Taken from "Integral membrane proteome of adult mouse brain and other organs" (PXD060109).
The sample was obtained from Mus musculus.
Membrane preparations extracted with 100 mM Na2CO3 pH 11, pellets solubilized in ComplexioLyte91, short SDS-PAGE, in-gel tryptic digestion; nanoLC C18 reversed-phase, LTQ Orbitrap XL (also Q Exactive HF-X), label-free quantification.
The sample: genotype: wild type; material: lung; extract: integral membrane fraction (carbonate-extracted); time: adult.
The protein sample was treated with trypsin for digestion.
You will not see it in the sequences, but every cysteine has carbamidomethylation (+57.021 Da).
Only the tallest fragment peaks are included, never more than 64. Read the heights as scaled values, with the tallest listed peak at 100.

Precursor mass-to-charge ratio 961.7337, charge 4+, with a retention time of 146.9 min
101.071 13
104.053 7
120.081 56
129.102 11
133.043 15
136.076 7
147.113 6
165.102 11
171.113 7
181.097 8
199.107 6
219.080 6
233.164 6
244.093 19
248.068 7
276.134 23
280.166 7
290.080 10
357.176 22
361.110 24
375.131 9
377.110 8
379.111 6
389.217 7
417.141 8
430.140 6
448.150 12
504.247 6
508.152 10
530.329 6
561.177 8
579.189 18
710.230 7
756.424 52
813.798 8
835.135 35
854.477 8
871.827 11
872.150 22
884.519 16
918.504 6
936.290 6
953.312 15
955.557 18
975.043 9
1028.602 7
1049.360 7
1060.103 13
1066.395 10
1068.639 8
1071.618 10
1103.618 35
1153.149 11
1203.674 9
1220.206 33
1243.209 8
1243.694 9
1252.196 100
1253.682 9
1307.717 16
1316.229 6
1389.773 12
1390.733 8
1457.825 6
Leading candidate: MSCEAMNELFQPTVSGIIQHIEM[Oxidation]LLAKPEVQGVK (prob. 99%)
Chemical formula: C167H275N43O52S4
Calculated monoisotopic mass: 3842.9079 Da
Precursor error: -0.6 ppm
Explained intensity: 83%
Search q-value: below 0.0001
Organism: Mus musculus
Fragment annotation:
101.071 → immonium Q
104.053 → immonium M
120.081 → immonium F
129.102 → y1-H2O
133.043 → immonium C(cam)
147.113 → y1
171.113 → int(GI)
181.097 → int(PT-H2O)
199.107 → int(PT)
219.080 → b2
244.093 → int(NE)
248.068 → int(SC)
276.134 → int(FQ)
290.080 → int(CE)
357.176 → int(NEL)
375.131 → int(MNE)
377.110 → int(SCE)
379.111 → b3
389.217 → int(LFQ)
448.150 → int(SCEA)
504.247 → int(NELF)
508.152 → b4
530.329 → y5
561.177 → b5-H2O
579.189 → b5
710.230 → b6
756.424 → y7
835.135 → y23^3
854.477 → y15^2
884.519 → y8
918.504 → y16^2
936.290 → b8-NH3
953.312 → b8
955.557 → y9
975.043 → y17^2
1060.103 → y19^2
1066.395 → b9
1068.639 → y10
1071.618 → y20-CH4SO^2
1103.618 → y20^2
1153.149 → y21^2
1203.674 → y22^2
1220.206 → y23-CH4SO^2
1243.694 → y23-NH3^2
1252.196 → y23^2
1307.717 → y24-NH3^2
1316.229 → y24^2
1389.773 → y25^2